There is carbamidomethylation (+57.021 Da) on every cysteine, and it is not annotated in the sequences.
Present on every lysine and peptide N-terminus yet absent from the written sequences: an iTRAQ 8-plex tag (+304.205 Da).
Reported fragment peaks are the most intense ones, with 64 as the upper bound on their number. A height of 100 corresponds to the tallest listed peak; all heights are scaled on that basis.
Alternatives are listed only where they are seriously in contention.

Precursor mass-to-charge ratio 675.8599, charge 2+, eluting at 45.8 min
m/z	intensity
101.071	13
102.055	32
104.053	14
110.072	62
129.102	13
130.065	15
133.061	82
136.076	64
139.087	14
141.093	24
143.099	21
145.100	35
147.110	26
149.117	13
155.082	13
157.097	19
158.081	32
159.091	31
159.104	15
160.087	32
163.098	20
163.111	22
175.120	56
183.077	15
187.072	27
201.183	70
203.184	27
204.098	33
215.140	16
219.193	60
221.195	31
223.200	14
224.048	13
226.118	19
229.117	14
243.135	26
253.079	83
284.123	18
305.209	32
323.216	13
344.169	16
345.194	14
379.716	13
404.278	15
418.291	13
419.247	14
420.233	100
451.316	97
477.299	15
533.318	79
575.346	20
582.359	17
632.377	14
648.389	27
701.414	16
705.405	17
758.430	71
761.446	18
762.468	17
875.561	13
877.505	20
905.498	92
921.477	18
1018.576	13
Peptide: DIPAGFIEAN
Estimated confidence: very strong
Alternatives: n/a
PTMs: only the fixed ones | Bond coverage: 8 of 9 | Peptide ends: one end was not made by the enzyme | Stretches of unproven order: P3-A4
Peak assignments:
420.233 → b1
905.498 → b6
133.061 → y1
533.318 → b2
758.430 → b5
204.098 → y2
102.055 → imm E
305.209 → cleaved tag
187.072 → y2-NH3
877.505 → a6
226.118 → internal-PAG
701.414 → b4
1018.576 → b7

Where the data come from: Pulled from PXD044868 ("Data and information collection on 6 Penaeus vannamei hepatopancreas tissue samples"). Species: Penaeus vannamei. Sample details: material: hepatopancreas; treatment: white spot syndrome virus infection; time: 12 h post infection. The protease here was trypsin. For these measurements the instrument was Q Exactive HF.